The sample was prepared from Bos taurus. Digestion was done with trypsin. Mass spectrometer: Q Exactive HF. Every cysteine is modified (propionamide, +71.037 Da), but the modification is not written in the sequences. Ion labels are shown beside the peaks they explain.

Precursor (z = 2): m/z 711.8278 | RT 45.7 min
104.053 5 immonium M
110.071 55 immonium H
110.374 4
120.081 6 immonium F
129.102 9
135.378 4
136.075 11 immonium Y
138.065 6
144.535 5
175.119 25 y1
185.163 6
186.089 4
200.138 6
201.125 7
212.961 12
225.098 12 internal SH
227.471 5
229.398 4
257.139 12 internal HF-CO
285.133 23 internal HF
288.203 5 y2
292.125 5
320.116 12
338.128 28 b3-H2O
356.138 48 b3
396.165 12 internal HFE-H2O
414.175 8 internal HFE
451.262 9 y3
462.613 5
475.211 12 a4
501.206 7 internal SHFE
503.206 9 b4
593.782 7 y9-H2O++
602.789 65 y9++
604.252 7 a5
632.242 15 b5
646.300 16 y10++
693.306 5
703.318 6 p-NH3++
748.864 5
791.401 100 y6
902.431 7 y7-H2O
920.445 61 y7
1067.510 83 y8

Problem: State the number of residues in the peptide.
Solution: 11 residues long.

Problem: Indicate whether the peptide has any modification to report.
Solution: No.

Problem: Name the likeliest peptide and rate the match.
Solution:
1) MSHFEPNEYIR (very strong)